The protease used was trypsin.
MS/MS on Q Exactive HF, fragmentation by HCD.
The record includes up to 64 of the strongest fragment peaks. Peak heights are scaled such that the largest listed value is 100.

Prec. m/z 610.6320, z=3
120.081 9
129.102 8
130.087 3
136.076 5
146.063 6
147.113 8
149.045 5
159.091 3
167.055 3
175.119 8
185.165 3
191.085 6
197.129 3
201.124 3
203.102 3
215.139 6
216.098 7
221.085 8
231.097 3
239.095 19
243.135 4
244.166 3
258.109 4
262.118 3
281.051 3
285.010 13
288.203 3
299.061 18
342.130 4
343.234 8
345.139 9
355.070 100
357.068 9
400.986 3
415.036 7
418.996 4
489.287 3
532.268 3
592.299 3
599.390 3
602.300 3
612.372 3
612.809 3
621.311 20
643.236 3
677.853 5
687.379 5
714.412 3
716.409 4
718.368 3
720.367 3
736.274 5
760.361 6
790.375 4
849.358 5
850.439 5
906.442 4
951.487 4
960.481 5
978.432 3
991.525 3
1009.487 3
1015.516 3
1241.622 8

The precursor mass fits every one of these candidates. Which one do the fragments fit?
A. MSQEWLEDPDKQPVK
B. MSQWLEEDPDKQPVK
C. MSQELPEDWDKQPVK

(C)

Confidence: firm
Assignments: 129.10 y1-H2O+, 130.09 y1-NH3+, 147.11 y1+, 159.09 imm W, 191.09 a2+, 343.23 y3+, 599.39 y5+, 621.31 y10++, 677.85 y11++, 714.41 y6+, 1015.52 y8+, 1241.62 y10+